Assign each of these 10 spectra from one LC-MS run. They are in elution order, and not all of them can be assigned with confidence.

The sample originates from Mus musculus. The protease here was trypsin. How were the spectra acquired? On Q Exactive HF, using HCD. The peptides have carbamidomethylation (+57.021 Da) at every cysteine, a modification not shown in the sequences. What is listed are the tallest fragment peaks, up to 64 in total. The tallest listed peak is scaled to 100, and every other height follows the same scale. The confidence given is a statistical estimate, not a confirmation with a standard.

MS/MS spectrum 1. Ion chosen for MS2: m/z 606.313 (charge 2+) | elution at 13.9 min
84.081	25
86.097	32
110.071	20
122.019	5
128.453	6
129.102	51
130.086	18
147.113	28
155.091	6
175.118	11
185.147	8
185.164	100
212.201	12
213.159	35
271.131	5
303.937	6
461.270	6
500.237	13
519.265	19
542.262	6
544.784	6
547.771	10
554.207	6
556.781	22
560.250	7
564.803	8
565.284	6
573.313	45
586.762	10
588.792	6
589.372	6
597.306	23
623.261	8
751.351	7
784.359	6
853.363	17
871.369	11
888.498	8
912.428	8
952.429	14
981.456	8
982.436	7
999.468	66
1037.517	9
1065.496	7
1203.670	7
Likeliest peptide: VLSGEDKSNIK + a sodium ion in place of a proton (+21.982 Da) (site open)
Confidence: 0.90
Annotation: [(84.081, "Imm-K-NH3"), (86.097, "Imm-L/I"), (129.102, "y1-H2O+"), (130.086, "y1-NH3+"), (147.113, "y1+"), (185.164, "a2+"), (213.159, "b2+"), (461.270, "y4+"), (500.237, "y9++"), (547.771, "y10-H2O++"), (556.781, "y10++"), (589.372, "y5+"), (597.306, "p-H2O++"), (623.261, "b6+"), (751.351, "b7+"), (912.428, "y8+"), (952.429, "b9+"), (981.456, "y9-H2O+"), (982.436, "y9-NH3+"), (999.468, "y9+")]

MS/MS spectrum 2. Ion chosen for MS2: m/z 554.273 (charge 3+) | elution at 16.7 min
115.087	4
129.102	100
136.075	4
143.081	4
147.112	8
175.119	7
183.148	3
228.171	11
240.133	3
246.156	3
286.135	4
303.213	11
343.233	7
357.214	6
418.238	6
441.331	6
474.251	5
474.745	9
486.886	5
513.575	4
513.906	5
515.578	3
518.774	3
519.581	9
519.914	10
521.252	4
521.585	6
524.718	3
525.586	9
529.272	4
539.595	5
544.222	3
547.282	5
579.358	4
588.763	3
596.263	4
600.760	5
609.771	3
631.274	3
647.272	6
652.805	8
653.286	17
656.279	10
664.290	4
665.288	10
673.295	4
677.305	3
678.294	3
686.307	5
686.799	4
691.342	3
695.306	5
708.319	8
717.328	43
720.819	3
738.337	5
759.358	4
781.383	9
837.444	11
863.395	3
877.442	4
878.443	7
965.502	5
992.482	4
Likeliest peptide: VKELVYQTEEDRK and an aluminium ion in place of three protons (+23.958 Da), position not fixed by the fragments
Confidence: 0.90
Annotation: [(129.102, "y1-H2O+"), (136.075, "Imm-Y"), (147.112, "y1+"), (228.171, "b2+"), (303.213, "y2+"), (357.214, "b3+"), (418.238, "y3+"), (521.252, "y12+++"), (521.585, "y12+++ M+1"), (529.272, "y4-H2O+"), (547.282, "y4+"), (596.263, "y9++"), (652.805, "y10++"), (708.319, "y11-H2O++"), (717.328, "y11++"), (781.383, "y12++")]

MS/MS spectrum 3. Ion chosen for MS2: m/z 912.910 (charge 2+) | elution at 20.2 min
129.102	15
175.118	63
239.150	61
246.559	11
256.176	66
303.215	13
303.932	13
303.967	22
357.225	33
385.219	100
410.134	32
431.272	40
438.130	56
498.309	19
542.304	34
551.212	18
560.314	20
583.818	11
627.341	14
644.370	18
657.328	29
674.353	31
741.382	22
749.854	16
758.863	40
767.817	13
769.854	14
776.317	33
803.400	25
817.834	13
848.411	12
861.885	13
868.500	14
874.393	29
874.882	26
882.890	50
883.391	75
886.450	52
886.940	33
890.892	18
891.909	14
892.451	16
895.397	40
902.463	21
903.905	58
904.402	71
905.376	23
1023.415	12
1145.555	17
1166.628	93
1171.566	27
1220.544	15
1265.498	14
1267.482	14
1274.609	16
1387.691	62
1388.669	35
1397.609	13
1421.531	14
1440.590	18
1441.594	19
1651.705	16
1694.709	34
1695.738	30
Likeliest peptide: VRELENEVENEQKR with an iron(III) ion in place of three protons (+52.911 Da); the site is not settled
Confidence: 0.90
Annotation: [(175.118, "y1+"), (239.150, "b2-NH3+"), (256.176, "b2+"), (303.215, "y2+"), (410.134, "a3+"), (431.272, "y3+"), (438.130, "b3+"), (542.304, "y4-H2O+"), (551.212, "b4+"), (560.314, "y4+"), (657.328, "y5-NH3+"), (674.353, "y5+"), (776.317, "y12-H2O++"), (803.400, "y6+"), (902.463, "y7+"), (903.905, "p-H2O++"), (904.402, "p-NH3++"), (1145.555, "y9+"), (1265.498, "b10+"), (1274.609, "y10+"), (1387.691, "y11+")]

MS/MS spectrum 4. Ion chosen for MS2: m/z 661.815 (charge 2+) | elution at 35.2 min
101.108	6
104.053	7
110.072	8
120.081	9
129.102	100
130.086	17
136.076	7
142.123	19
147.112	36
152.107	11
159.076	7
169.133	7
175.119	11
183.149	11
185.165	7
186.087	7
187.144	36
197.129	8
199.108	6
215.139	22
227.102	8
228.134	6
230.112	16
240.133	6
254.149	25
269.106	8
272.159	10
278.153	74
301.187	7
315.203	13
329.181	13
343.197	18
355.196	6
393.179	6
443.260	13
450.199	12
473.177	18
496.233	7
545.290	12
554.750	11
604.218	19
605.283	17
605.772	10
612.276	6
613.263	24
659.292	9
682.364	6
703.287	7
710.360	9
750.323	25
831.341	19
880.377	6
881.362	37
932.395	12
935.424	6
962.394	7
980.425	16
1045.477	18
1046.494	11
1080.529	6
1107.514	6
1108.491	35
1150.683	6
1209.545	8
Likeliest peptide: LTGAVMHYGN[Deamidated]MK
Confidence: 0.99
Annotation: [(101.108, "Imm-K"), (104.053, "Imm-M"), (110.072, "Imm-H"), (129.102, "y1-H2O+"), (130.086, "y1-NH3+"), (136.076, "Imm-Y"), (147.112, "y1+"), (159.076, "int(TG)"), (187.144, "a2+"), (197.129, "b2-H2O+"), (215.139, "b2+"), (228.134, "int(GAV)"), (230.112, "int(TGA)"), (254.149, "b3-H2O+"), (269.106, "int(MH)"), (272.159, "b3+"), (278.153, "y2+"), (315.203, "a4+"), (329.181, "int(TGAV)"), (343.197, "b4+"), (393.179, "y3+"), (450.199, "y4+"), (473.177, "int(HYGN[Deamidated])"), (554.750, "y10++"), (613.263, "y5+"), (710.360, "b7+"), (750.323, "y6+"), (881.362, "y7+"), (980.425, "y8+"), (1045.477, "b10+"), (1108.491, "y10+"), (1209.545, "y11+")]

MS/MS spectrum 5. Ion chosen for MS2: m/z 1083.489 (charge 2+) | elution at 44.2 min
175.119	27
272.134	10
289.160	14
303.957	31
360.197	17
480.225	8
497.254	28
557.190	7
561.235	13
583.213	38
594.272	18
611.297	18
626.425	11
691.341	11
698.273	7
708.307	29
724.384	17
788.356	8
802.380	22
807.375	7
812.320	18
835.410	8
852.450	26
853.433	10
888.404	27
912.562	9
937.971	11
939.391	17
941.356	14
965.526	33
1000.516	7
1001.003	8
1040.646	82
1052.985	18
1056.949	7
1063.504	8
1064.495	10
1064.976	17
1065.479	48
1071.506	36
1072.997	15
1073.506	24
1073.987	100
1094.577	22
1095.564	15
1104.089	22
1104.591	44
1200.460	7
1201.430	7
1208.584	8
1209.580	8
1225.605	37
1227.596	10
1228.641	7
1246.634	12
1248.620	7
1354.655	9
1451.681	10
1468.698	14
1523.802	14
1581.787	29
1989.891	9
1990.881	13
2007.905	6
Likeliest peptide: KMEGDLNEMEIQLNHANR with an aluminium ion in place of three protons (+23.958 Da) (unlocalised)
Confidence: 0.90
Annotation: [(175.119, "y1+"), (272.134, "y2-NH3+"), (289.160, "y2+"), (360.197, "y3+"), (480.225, "y4-NH3+"), (497.254, "y4+"), (594.272, "y5-NH3+"), (611.297, "y5+"), (698.273, "b6+"), (724.384, "y6+"), (812.320, "b7+"), (835.410, "y7-NH3+"), (852.450, "y7+"), (939.391, "b16++"), (941.356, "b8+"), (965.526, "y8+"), (1094.577, "y9+"), (1201.430, "b10+"), (1208.584, "y10-NH3+"), (1209.580, "y10-NH3+ M+1"), (1225.605, "y10+"), (1354.655, "y11+"), (1451.681, "y12-NH3+"), (1468.698, "y12+"), (1581.787, "y13+")]

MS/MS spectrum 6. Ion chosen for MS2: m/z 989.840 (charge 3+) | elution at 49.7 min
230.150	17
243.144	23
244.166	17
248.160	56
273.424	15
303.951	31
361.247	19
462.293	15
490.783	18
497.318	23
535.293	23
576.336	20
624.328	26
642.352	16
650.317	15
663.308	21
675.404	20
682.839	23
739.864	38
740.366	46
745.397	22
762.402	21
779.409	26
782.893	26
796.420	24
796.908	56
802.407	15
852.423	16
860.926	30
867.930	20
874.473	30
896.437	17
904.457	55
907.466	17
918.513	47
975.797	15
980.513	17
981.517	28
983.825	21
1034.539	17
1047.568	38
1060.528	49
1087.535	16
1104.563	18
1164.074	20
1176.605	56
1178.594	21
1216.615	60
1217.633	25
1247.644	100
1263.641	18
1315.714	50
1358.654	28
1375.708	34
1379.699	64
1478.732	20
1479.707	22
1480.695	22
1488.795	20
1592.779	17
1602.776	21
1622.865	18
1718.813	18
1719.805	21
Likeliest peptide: KALQ[Deamidated]EAHQQTLDDLQAEEDKVNTLTK
Confidence: 0.90
Annotation: [(230.150, "y2-H2O+"), (248.160, "y2+"), (361.247, "y3+"), (462.293, "y4+"), (576.336, "y5+"), (624.328, "y11++"), (642.352, "b6+"), (675.404, "y6+"), (682.839, "b12++"), (740.366, "b13++"), (779.409, "b7+"), (796.908, "b14++"), (802.407, "y14++"), (852.423, "b15-NH3++"), (860.926, "b15++"), (896.437, "b16++"), (907.466, "b8+"), (918.513, "y8+"), (983.825, "p-H2O+++"), (1047.568, "y9+"), (1176.605, "y10+"), (1247.644, "y11+"), (1263.641, "y22++"), (1358.654, "y12-NH3+"), (1375.708, "y12+"), (1479.707, "b13+"), (1488.795, "y13+"), (1592.779, "b14+"), (1718.813, "y15+"), (1719.805, "y15+ M+1")]

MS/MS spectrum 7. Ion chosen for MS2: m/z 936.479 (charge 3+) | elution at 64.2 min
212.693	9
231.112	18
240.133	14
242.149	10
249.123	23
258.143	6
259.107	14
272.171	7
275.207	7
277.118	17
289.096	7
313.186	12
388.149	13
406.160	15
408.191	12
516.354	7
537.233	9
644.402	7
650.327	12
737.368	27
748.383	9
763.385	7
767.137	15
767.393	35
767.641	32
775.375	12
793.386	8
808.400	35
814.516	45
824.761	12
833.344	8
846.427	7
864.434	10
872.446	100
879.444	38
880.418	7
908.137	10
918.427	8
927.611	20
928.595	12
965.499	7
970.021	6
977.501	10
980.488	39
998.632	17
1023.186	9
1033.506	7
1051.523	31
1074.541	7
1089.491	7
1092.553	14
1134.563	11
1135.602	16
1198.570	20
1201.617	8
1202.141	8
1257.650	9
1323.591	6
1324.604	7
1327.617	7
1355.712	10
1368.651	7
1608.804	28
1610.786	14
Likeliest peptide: EFEMSNLQSKIEDEQAIGIQLQKK selected as M+1
Confidence: 0.80
Other contenders: something else (0.20)
Annotation: [(242.149, "int(AIG)"), (249.123, "a2+"), (259.107, "b2-H2O+"), (275.207, "y2+"), (277.118, "b2+"), (313.186, "int(QAI)"), (388.149, "b3-H2O+"), (406.160, "b3+"), (516.354, "y4+"), (644.402, "y5+"), (814.516, "y7+"), (833.344, "b7-H2O+"), (927.611, "y8+"), (970.021, "y17-NH3++"), (998.632, "y9+"), (1135.602, "y20++")]

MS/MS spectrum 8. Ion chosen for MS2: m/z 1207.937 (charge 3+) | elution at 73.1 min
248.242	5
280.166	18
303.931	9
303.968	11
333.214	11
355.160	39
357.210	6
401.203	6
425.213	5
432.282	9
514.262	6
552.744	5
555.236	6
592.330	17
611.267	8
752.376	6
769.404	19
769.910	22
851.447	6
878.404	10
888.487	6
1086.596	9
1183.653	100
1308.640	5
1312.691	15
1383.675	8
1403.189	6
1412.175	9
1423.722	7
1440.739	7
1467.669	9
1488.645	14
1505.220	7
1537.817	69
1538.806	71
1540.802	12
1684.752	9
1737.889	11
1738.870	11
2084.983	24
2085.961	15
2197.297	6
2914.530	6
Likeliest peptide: VSAVNAAGEGPPGETEPVTVAEPQEPPTVELDVSVK with a sodium ion in place of a proton (+21.982 Da); the site is not settled
Confidence: 0.40
Other contenders: something else (0.60)
Annotation: [(333.214, "y3+"), (355.160, "int(EPQ)"), (357.210, "b4+"), (401.203, "int(TVAE)"), (432.282, "y4+"), (592.330, "y11++"), (769.404, "y14++"), (769.910, "y14++ M+1"), (888.487, "y8+"), (1086.596, "y10+"), (1183.653, "y11+"), (1312.691, "y12+"), (1383.675, "y26++"), (1403.189, "y27-H2O++"), (1412.175, "y27++"), (1423.722, "y13-NH3+"), (1440.739, "y13+"), (1488.645, "b16+"), (1505.220, "y29++"), (1537.817, "y14+"), (1684.752, "b18+"), (1737.889, "y16+"), (2084.983, "b22+")]

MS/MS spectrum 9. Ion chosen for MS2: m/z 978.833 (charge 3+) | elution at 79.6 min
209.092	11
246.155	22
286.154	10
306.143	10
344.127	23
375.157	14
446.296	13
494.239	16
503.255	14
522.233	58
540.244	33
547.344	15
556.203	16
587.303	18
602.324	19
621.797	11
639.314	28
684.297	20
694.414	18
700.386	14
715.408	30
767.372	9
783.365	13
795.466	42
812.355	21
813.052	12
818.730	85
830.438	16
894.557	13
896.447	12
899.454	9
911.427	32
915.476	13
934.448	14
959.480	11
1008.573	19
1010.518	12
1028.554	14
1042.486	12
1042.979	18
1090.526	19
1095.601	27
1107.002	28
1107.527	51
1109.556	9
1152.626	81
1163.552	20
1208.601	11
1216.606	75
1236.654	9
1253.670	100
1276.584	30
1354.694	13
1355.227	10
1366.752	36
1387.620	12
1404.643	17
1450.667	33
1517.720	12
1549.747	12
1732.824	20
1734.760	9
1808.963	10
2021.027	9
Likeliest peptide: EPPSFVQKPDPMDVLTGSNVTFTSIVK selected as M+1
Confidence: 0.90
Annotation: [(209.092, "b2-H2O+"), (306.143, "b3-H2O+"), (344.127, "int(DPM)"), (446.296, "y4+"), (540.244, "b5-H2O+"), (547.344, "y5+"), (556.203, "int(PDPMD)"), (639.314, "b6-H2O+"), (694.414, "y6+"), (767.372, "b7-H2O+"), (795.466, "y7+"), (896.447, "b8-NH3+"), (1008.573, "y9+"), (1010.518, "b9+"), (1095.601, "y10+"), (1152.626, "y11+"), (1236.654, "y12-NH3+"), (1253.670, "y12+"), (1366.752, "y13+"), (1450.667, "b13-H2O+"), (1549.747, "b14-H2O+"), (1808.963, "y17+"), (2021.027, "y19+")]

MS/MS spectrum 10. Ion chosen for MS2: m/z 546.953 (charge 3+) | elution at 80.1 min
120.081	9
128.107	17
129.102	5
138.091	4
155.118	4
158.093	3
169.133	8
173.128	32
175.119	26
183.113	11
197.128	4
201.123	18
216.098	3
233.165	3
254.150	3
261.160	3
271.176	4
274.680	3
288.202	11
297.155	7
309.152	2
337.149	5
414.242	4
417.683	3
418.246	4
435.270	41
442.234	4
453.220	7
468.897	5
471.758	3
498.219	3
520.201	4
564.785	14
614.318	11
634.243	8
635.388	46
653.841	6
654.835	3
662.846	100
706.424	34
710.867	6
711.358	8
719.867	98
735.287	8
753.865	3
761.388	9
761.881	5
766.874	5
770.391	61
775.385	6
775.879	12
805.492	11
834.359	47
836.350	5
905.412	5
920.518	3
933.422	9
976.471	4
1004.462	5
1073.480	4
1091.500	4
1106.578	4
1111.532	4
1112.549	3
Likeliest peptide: VTNPVGEDVASIFLR + a sodium ion in place of a proton (+21.982 Da) (site open)
Confidence: 0.90
Annotation: [(120.081, "Imm-F"), (158.093, "y1-NH3+"), (169.133, "int(PV-CO)"), (173.128, "a2+"), (175.119, "y1+"), (183.113, "b2-H2O+"), (197.128, "int(PV)"), (201.123, "b2+"), (216.098, "int(TN)"), (233.165, "int(IF-CO)"), (254.150, "int(PVG)"), (261.160, "int(IF)"), (271.176, "y2-NH3+"), (274.680, "y4++"), (288.202, "y2+"), (297.155, "b3-H2O+"), (418.246, "y3-NH3+"), (435.270, "y3+"), (442.234, "y12+++"), (520.201, "int(PVGE[Cation:Na]D)"), (564.785, "y10++"), (614.318, "y11++"), (635.388, "y5+"), (653.841, "y12-H2O++"), (662.846, "y12++"), (706.424, "y6+"), (710.867, "y13-H2O++"), (711.358, "y13-NH3++"), (719.867, "y13++"), (761.388, "y14-H2O++"), (761.881, "y14-NH3++"), (770.391, "y14++"), (805.492, "y7+"), (834.359, "b8+"), (920.518, "y8+"), (933.422, "b9+"), (976.471, "a10+"), (1004.462, "b10+"), (1073.480, "b11-H2O+"), (1091.500, "b11+"), (1111.532, "y10-NH3+")]